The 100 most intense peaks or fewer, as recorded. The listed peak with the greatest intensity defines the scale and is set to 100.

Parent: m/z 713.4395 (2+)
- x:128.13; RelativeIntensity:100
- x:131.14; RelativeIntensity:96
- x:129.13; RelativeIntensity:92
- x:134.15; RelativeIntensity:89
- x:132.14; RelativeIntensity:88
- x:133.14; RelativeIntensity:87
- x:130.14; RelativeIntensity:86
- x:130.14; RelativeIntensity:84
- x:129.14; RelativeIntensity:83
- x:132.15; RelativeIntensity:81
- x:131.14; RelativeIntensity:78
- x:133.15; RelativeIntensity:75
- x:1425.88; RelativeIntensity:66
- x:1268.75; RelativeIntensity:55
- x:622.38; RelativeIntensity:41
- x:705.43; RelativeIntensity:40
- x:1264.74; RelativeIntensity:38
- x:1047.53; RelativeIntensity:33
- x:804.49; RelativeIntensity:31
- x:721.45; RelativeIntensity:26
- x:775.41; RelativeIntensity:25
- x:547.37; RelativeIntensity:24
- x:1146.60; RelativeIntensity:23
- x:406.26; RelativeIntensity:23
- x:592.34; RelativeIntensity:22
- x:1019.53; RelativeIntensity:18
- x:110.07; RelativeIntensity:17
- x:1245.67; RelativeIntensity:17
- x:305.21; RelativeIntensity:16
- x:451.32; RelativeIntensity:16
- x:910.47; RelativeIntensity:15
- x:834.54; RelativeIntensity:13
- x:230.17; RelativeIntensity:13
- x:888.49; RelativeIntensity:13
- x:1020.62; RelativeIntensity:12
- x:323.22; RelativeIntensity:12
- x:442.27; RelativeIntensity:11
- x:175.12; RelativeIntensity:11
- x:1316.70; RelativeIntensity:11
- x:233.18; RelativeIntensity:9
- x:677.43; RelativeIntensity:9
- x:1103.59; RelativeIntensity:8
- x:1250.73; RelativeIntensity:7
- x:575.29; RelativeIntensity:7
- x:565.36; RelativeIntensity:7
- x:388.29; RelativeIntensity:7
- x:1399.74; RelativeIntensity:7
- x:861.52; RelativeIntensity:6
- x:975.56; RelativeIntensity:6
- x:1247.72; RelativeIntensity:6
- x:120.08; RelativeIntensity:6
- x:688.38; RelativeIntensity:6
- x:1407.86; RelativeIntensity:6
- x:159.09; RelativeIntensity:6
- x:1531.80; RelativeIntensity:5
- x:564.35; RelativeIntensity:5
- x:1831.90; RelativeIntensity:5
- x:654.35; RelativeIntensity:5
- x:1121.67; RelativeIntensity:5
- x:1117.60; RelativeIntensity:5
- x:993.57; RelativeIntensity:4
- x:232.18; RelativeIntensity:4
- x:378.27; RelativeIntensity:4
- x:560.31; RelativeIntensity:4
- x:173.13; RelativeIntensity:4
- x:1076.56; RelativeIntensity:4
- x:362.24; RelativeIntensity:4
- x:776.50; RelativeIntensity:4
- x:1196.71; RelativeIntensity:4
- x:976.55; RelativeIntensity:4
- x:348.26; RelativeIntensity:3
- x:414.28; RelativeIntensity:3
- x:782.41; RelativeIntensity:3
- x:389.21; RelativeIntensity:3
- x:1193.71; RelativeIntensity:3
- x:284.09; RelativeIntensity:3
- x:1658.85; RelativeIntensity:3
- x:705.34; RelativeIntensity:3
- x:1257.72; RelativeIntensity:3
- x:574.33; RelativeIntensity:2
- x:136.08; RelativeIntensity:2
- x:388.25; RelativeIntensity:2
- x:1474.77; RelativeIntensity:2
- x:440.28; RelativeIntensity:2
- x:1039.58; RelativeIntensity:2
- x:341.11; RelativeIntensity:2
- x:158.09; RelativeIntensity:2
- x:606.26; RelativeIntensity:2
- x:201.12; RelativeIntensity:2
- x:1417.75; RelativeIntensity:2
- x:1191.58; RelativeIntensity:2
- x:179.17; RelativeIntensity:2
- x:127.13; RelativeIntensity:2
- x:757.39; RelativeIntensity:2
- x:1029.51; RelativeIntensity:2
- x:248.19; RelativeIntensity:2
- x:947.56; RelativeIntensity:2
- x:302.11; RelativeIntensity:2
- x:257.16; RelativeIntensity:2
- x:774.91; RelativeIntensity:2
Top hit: (+304.21)-TWLVGNK(+304.21), 99%
Elemental formula: C54[13C]14H110N12[15N]4O16; Calculated mass: 1424.8637 Da; Explained intensity: 73%; Backbone bonds with an ion: 6 of 6; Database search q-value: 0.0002; Protein's organism: Rattus norvegicus; Measured neutral mass: 1424.864 Da; Residues whose order the peaks leave open: none
Ions assigned: 127.13 -> reporter; 128.13 -> reporter; 129.13 -> reporter; 129.14 -> reporter; 130.14 -> reporter; 130.14 -> reporter; 131.14 -> reporter; 131.14 -> reporter; 132.14 -> reporter; 132.15 -> reporter; 133.14 -> reporter; 133.15 -> reporter; 134.15 -> reporter; 159.09 -> W immonium; 305.21 -> whole tag; 378.27 -> a1; 406.26 -> b1; 451.32 -> y1; 564.35 -> a2; 565.36 -> y2; 574.33 -> b2-H2O; 592.34 -> b2; 622.38 -> y3; 677.43 -> a3; 705.43 -> b3; 721.45 -> y4; 776.50 -> a4; 804.49 -> b4; 834.54 -> y5; 861.52 -> b5; 947.56 -> a6; 975.56 -> b6; 1020.62 -> y6; 1425.88 -> precursor

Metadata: Taxonomy: Rattus norvegicus. Sample conditions: material: hippocampus; time: aged (70 weeks old at start); tmt mix: ethanol gavage and water gavage rats; fraction: 22. Enzyme used for proteolysis: trypsin. The mass spectrometer used for acquisition was Q Exactive HF.